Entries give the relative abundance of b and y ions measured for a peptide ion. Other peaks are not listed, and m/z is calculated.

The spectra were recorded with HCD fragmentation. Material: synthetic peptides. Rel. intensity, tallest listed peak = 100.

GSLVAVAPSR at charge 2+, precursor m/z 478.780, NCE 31
• (175.119 8%) "y(1)"
• (258.145 21%) "b(3)"
• (350.211 1%) "y(7)^2"
• (357.213 8%) "b(4)"
• (359.204 17%) "y(3)"
• (428.250 7%) "b(5)"
• (430.241 36%) "y(4)"
• (529.309 47%) "y(5)"
• (600.346 100%) "y(6)"
• (699.415 33%) "y(7)"

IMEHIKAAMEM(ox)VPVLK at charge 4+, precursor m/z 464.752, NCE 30
• (147.113 28%) "y(1)"
• (228.663 20%) "y(4)^2"
• (245.132 6%) "b(2)"
• (260.197 43%) "y(2)"
• (359.265 9%) "y(3)"
• (385.528 2%) "b(10)^3"
• (434.540 7%) "b(11)^3"
• (447.747 2%) "b(8)^2"
• (456.318 100%) "y(4)"
• (511.233 8%) "b(4)"
• (513.267 8%) "b(9)^2"
• (555.386 13%) "y(5)"
• (577.788 35%) "b(10)^2"
• (624.317 10%) "b(5)"
• (651.306 14%) "b(11)^2"
• (702.422 3%) "y(6)"
• (752.412 3%) "b(6)"
• (894.487 3%) "b(8)"

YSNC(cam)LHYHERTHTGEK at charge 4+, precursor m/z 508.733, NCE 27
• (147.113 2%) "y(1)"
• (251.103 6%) "b(2)"
• (276.155 1%) "y(2)"
• (333.177 1%) "y(3)"
• (388.163 1%) "b(6)^2"
• (414.720 1%) "y(7)^2"
• (419.871 1%) "y(10)^3"
• (434.225 1%) "y(4)"
• (465.557 3%) "y(11)^3"
• (479.241 1%) "y(8)^2"
• (503.252 2%) "y(12)^3"
• (547.771 4%) "y(9)^2"
• (556.595 8%) "y(13)^3"
• (594.609 44%) "y(14)^3"
• (623.620 100%) "y(15)^3"
• (629.302 8%) "y(10)^2"
• (697.832 9%) "y(11)^2"
• (754.374 7%) "y(12)^2"
• (775.319 1%) "b(6)"
• (834.389 4%) "y(13)^2"